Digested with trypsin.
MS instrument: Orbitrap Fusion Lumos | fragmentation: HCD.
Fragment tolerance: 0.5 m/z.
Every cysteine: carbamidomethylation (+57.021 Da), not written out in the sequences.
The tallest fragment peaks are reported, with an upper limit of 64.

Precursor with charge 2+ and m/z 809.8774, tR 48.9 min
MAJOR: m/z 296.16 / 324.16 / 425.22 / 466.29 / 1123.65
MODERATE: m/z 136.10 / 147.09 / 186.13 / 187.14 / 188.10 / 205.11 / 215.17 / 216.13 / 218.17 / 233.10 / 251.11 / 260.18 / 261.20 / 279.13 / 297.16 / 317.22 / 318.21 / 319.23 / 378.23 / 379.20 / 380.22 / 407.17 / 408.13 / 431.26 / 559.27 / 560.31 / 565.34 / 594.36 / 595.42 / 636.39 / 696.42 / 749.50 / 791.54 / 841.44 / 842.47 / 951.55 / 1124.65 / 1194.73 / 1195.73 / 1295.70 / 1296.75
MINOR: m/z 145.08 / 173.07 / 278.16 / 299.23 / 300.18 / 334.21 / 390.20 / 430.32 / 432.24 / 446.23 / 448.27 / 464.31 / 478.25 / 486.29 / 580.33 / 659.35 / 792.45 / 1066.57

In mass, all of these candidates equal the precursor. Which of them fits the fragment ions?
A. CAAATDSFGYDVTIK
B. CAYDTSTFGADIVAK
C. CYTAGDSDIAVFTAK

C, peptide CYTAGDSDIAVFTAK.

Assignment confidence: 99%
Fragment annotation:
136.10 immonium Y
147.09 y1+
218.17 y2+
296.16 a2+
319.23 y3+
324.16 b2+
407.17 b3-H2O+
408.13 b3-H2O+ M+1
425.22 b3+
448.27 y4-H2O+
466.29 y4+
478.25 b4-H2O+
565.34 y5+
636.39 y6+
749.50 y7+
951.55 y9+
1066.57 y10+
1123.65 y11+
1124.65 y11+ M+1
1194.73 y12+
1195.73 y12+ M+1
1295.70 y13+
1296.75 y13+ M+1